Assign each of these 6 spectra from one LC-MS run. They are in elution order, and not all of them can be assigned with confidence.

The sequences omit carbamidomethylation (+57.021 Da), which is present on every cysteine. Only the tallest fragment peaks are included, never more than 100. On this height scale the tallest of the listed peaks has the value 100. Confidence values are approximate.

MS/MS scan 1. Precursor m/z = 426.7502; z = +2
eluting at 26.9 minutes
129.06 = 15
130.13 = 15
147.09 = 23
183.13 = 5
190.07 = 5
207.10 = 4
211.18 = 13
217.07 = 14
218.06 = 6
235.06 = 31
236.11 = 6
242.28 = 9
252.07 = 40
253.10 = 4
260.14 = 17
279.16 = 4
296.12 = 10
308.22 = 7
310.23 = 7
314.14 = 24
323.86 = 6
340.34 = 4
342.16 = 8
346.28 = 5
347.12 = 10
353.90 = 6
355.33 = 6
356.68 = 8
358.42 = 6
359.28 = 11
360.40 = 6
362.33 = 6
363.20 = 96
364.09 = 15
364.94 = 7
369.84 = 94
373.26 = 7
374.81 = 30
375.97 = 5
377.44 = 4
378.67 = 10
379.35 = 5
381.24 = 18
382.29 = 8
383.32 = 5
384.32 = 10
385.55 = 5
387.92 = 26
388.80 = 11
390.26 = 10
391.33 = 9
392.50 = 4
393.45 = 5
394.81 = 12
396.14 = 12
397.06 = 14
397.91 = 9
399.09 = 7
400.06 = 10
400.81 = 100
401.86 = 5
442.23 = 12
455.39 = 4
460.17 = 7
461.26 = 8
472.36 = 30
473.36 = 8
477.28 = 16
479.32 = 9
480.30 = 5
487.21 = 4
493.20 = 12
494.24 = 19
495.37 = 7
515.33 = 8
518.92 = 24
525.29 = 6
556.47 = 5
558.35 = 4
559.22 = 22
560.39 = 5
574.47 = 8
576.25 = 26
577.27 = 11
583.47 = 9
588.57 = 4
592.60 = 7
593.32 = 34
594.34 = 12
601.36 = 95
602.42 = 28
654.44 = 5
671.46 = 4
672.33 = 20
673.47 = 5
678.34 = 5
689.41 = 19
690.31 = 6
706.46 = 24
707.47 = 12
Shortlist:
1. NHEIVLK (very high)
Peak identities: 147.09 y1, 260.14 y2, 359.28 y3, 472.36 y4, 601.36 y5, 369.84 y6 2+, 252.07 b2, 381.24 b3, 494.24 b4, 593.32 b5, 706.46 b6, 129.06 y1-H2O, 235.06 b2-NH3, 363.20 b3-H2O, 576.25 b5-NH3, 689.41 b6-NH3, 473.36 y4 M+1, 495.37 b4 M+1, 577.27 b5-NH3 M+1, 594.34 b5 M+1, 602.42 y5 M+1, 690.31 b6-NH3 M+1, 707.47 b6 M+1

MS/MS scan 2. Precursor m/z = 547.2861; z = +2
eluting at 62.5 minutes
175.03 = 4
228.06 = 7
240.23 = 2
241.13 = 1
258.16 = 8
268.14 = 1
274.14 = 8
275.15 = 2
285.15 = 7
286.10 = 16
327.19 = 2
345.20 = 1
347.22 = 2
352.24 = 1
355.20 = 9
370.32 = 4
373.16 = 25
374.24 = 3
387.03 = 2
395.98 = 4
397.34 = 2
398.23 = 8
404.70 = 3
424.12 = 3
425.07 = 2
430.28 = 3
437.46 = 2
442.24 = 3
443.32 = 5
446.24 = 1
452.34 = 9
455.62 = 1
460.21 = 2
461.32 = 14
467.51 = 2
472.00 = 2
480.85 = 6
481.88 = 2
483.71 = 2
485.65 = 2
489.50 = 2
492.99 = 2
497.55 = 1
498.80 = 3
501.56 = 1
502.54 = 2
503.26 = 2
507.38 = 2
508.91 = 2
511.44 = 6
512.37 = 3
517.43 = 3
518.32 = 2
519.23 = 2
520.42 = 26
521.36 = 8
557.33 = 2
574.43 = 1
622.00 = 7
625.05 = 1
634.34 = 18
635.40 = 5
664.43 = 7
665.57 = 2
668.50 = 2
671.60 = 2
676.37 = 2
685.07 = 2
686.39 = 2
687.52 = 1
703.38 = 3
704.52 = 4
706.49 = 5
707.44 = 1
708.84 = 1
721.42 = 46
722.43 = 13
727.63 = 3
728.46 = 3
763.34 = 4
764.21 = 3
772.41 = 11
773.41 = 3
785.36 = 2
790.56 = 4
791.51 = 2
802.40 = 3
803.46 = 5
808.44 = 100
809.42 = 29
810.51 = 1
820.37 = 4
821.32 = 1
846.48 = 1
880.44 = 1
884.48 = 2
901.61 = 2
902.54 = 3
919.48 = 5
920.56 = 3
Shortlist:
1. N[Deamidated]GLSSNFVVR (very high)
Peak identities: 175.03 y1, 274.14 y2, 520.42 y4, 634.34 y5, 721.42 y6, 808.44 y7, 461.32 y8 2+, 286.10 b3, 460.21 b5, 820.37 b8, 919.48 b9, 503.26 y4-NH3, 452.34 y8-H2O 2+, 442.24 b5-H2O, 802.40 b8-H2O, 258.16 a3, 355.20 b4-H2O or y3-H2O, 373.16 b4 or y3, 521.36 y4 M+1, 635.40 y5 M+1, 722.43 y6 M+1, 809.42 y7 M+1, 821.32 b8 M+1, 920.56 b9 M+1

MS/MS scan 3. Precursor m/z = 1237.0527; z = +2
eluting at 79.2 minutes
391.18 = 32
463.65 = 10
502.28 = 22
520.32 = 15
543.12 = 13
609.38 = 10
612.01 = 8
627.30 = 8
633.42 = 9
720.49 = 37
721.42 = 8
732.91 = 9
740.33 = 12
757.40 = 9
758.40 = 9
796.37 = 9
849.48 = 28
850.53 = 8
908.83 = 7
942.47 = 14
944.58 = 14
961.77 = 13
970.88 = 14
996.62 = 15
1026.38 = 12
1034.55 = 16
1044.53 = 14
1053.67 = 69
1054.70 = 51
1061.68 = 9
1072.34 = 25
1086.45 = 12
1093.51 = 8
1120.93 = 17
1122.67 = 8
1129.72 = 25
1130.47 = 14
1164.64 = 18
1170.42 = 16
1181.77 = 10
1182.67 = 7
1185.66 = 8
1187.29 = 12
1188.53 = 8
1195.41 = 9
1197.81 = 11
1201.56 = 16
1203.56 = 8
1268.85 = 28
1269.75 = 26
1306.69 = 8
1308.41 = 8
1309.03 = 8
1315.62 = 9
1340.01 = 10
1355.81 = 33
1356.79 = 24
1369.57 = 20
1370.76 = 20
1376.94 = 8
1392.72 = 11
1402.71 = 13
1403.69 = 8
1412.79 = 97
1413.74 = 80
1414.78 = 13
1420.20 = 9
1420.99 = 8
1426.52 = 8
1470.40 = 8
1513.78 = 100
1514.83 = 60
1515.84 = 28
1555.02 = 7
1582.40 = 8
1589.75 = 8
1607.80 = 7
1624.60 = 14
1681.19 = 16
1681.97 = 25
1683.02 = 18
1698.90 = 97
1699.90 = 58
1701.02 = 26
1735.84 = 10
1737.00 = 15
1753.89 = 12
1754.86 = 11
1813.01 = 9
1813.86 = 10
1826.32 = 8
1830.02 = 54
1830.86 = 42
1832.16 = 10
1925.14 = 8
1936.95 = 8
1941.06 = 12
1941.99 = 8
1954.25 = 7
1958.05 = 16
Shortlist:
1. TNN[Deamidated]GQQMGQTGSSQGFESLEPFK (moderate)
2. TNNGQ[Deamidated]QMGQTGSSQGFESLEPFK (very low)
Peak identities, assuming the first: 391.18 y3, 520.32 y4, 633.42 y5, 720.49 y6, 849.48 y7, 996.62 y8, 1053.67 y9, 1181.77 y10, 1268.85 y11, 1355.81 y12, 1412.79 y13, 1513.78 y14, 1698.90 y16, 1830.02 y17, 1958.05 y18, 1072.34 y20 2+, 1129.72 y21 2+, 1753.89 b17, 1164.64 y10-NH3, 627.30 b6-NH3, 757.40 b7-H2O, 758.40 b7-NH3, 942.47 b9-H2O, 1044.53 b10-NH3, 1402.71 b14-H2O, 1607.80 b16-NH3, 1735.84 b17-H2O, 1936.95 b19-NH3, 1392.72 a14, 721.42 y6 M+1, 850.53 y7 M+1, 1054.70 y9 M+1, 1182.67 y10 M+1, 1269.75 y11 M+1, 1356.79 y12 M+1, 1413.74 y13 M+1, 1514.83 y14 M+1, 1699.90 y16 M+1, 1754.86 b17 M+1, 1830.86 y17 M+1

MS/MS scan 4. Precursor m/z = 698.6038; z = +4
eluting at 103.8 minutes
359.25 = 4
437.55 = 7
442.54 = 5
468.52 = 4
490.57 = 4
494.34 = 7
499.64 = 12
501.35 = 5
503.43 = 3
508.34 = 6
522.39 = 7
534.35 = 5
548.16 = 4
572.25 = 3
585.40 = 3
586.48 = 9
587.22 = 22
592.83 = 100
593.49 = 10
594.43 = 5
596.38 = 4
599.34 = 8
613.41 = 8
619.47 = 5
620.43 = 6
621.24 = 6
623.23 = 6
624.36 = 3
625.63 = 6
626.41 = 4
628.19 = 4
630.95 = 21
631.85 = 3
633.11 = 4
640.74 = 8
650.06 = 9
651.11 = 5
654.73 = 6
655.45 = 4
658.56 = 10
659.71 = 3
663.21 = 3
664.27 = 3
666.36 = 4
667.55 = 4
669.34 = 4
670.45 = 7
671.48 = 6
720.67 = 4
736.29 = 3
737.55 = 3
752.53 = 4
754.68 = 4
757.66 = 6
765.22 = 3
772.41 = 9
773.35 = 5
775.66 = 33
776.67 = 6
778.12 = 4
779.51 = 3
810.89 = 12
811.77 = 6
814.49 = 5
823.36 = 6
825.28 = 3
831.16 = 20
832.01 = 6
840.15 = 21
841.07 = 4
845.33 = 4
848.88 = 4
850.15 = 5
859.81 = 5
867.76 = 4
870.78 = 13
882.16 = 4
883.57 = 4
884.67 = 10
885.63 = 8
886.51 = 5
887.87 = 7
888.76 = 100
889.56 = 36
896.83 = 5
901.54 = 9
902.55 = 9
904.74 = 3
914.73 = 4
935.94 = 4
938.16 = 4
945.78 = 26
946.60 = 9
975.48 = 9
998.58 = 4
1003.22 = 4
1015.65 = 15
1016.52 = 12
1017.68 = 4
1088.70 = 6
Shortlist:
1. TGHLIYSENPEYFNQIFSDFIKK isolated at M+1 (low)
2. TGHLIYSENPEYFNQIFSDFLKK isolated at M+1 (low)
Peak identities, assuming the first: 737.55 y6, 884.67 y7, 775.66 y12 2+, 840.15 y13 2+, 888.76 y14 2+, 592.83 y14 3+, 945.78 y15 2+, 630.95 y15 3+, 522.39 b5, 772.41 b7, 901.54 b8, 1015.65 b9, 831.16 y13-H2O 2+, 773.35 b7 M+1, 1016.52 b9 M+1

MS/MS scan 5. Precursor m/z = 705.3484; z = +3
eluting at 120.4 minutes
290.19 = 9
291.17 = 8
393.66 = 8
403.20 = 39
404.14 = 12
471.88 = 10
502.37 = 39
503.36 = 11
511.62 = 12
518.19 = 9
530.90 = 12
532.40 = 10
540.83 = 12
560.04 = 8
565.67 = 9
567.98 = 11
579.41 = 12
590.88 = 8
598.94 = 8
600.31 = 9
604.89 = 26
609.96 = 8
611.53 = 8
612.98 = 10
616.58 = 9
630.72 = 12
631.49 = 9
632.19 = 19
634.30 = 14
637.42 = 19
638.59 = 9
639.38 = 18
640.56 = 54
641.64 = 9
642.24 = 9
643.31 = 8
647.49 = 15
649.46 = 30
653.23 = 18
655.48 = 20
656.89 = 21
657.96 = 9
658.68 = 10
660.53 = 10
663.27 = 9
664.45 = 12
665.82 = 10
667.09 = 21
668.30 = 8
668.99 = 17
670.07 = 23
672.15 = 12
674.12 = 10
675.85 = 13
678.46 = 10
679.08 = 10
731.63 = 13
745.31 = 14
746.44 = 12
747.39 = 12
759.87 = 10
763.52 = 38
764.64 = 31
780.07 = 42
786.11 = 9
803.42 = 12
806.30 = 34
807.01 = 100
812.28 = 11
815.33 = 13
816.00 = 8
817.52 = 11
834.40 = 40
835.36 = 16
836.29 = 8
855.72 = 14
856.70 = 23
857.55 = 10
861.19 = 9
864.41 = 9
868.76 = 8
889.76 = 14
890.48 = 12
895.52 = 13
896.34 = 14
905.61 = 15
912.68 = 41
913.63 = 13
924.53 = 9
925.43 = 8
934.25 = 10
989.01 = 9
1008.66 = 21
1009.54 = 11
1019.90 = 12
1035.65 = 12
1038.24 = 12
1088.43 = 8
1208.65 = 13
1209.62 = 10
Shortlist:
1. VFANFDNSIAEAANFVLDR isolated at M+1 (moderate)
2. VFANFDN[Deamidated]SIAEAANFVLDR (very low)
3. VFAN[Deamidated]FDNSIAEAANFVLDR (very low)
Peak identities, assuming the first: 290.19 y2, 403.20 y3, 502.37 y4, 649.46 y5, 763.52 y6, 834.40 y7, 905.61 y8, 609.96 y11 2+, 934.25 y17 2+, 579.41 b5, 895.52 b8, 1008.66 b9, 1208.65 b11, 604.89 b11 2+, 640.56 b12 2+, 675.85 b13 2+, 806.30 b15 2+, 912.68 b17 2+, 404.14 y3 M+1, 503.36 y4 M+1, 835.36 y7 M+1, 1009.54 b9 M+1, 1209.62 b11 M+1

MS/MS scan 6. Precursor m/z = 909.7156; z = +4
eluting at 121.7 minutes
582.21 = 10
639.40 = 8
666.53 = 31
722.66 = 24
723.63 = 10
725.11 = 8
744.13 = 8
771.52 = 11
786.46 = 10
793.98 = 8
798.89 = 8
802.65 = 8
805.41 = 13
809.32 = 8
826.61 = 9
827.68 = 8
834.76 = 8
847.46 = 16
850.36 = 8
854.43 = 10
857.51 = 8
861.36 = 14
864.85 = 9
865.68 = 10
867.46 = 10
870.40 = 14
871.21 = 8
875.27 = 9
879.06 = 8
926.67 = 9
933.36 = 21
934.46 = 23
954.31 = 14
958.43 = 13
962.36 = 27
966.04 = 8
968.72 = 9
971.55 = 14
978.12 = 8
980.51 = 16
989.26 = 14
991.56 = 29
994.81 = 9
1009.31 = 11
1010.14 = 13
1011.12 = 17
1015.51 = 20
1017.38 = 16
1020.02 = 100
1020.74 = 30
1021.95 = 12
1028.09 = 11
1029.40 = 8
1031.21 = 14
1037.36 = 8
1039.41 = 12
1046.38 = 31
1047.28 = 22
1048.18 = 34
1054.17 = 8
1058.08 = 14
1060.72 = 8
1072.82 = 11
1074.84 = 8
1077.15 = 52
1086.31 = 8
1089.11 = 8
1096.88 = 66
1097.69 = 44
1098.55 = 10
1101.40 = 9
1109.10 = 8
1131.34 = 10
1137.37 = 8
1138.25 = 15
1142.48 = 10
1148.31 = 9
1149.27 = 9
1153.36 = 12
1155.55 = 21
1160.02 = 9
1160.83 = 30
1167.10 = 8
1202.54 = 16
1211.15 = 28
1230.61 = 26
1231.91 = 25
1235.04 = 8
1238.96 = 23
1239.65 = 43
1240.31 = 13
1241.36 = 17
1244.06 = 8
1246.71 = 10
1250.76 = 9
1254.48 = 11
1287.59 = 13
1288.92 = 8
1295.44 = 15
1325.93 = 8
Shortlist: unknown

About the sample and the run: Species in the dataset: Mesomycoplasma hyopneumoniae 232 and Mycoplasma feriruminatoris. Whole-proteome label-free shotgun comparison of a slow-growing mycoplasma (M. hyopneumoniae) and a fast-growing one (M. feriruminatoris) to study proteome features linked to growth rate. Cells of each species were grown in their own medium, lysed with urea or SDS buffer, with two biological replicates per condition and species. Sample details: strain: 232; material: cells; medium: Hayflick medium without glucose with 0.5% sodium pyruvate; time: 48 h growth. enzyme=trypsin. Instrument: LTQ Orbitrap Velos; fragmentation: CID. Fragment masses are of low resolution, good to about 0.5 m/z.